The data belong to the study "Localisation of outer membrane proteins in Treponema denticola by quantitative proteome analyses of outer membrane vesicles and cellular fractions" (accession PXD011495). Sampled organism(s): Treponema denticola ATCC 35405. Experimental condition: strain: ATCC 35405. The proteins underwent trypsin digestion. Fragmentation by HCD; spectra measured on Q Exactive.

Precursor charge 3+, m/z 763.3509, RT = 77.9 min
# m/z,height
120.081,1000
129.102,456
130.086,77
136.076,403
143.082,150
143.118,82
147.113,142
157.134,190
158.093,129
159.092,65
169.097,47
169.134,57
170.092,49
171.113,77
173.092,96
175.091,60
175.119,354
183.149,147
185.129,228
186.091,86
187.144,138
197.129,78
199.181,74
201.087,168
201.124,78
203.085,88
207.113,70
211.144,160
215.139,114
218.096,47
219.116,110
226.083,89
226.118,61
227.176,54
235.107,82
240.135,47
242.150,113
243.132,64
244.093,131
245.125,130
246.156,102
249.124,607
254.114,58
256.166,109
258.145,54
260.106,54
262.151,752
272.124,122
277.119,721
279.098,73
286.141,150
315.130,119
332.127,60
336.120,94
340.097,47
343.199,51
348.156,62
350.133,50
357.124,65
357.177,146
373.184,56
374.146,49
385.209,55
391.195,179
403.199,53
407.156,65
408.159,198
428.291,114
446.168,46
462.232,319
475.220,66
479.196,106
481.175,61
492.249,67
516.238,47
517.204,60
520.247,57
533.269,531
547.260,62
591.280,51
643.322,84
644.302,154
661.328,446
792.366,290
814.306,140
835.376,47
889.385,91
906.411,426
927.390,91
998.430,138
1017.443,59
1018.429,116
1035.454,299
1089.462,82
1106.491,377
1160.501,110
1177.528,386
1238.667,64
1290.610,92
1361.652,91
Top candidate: FEMAYDGIAIAAENMQAAESR
Match probability: 99%
Mods: none | Formula: C97H150N26O34S2 | Calculated mass: 2287.0249 Da | Mass error: +2.6 ppm | Share of listed intensity explained: 79% | Backbone bonds with an ion: 17 of 20 | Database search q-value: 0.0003 | Residues whose order the peaks leave open: F1-E2, Y5-G7
What each peak is: 120.08 = immonium F; 136.08 = immonium Y; 143.08 = internal-AA; 143.12 = internal-GI-CO; 157.13 = internal-IA-CO; 158.09 = y1-NH3; 171.11 = internal-GI; 173.09 = internal-AE-CO; 175.09 = internal-MA-CO; 175.12 = y1; 185.13 = internal-IA; 201.09 = internal-AE; 203.09 = internal-MA; 207.11 = internal-AY-CO; 226.08 = internal-EN-H2O; 235.11 = internal-AY; 242.15 = internal-GIA; 244.09 = internal-EN; 245.13 = y2-NH3; 249.12 = a2; 254.11 = internal-AAE-H2O; 256.17 = internal-AIA; 260.11 = internal-MQ; 262.15 = y2; 272.12 = internal-AAE; 277.12 = b2; 279.10 = internal-YD; 286.14 = internal-DGI; 315.13 = internal-AEN; 332.13 = internal-EMA; 336.12 = internal-YDG; 350.13 = internal-AYD; 357.18 = internal-DGIA; 373.18 = y3-H2O; 385.21 = internal-IAAE; 391.20 = y3; 407.16 = internal-AYDG; 408.16 = b3; 446.17 = internal-AENM; 462.23 = y4; 479.20 = b4; 481.18 = internal-MAYD; 516.24 = y5-NH3; 533.27 = y5; 643.32 = y6-H2O; 644.30 = y6-NH3; 661.33 = y6; 792.37 = y7; 814.31 = b7; 889.39 = y8-NH3; 906.41 = y8; 927.39 = b8; 998.43 = b9; 1017.44 = y9-H2O; 1018.43 = y9-NH3; 1035.45 = y9; 1089.46 = y10-NH3; 1106.49 = y10; 1160.50 = y11-NH3; 1177.53 = y11; 1290.61 = y12; 1361.65 = y13